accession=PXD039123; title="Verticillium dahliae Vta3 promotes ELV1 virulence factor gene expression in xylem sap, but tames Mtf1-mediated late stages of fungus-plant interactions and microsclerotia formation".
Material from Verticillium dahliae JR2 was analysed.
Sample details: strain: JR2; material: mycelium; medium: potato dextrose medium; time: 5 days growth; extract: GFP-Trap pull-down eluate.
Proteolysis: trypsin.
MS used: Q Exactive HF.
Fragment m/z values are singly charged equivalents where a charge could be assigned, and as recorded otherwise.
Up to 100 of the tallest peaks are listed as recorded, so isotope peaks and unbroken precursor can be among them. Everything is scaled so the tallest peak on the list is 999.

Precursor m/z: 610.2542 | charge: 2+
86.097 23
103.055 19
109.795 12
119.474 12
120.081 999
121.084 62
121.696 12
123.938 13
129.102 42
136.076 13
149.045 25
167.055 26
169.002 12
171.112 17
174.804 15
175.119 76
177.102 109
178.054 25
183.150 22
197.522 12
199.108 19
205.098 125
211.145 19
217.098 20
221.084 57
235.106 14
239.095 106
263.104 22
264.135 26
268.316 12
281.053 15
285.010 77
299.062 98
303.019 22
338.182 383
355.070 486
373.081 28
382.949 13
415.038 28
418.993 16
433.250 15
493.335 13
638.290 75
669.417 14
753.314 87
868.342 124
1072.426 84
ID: FGFDDNADYR 0.99
Mods: none | Matched intensity: 61% | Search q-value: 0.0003 | Observed mass: 1218.494 Da | Stretches of unproven order: N6-D8
Fragment ions: 120.081 (imm F), 338.182 (y2), 205.098 (b2), 868.342 (y7), 177.102 (a2), 753.314 (y6), 1072.426 (y9), 175.119 (y1), 638.290 (y5), 121.084 (imm F iso1), 263.104 (int. FD), 235.106 (int. FD-CO), 136.076 (imm Y)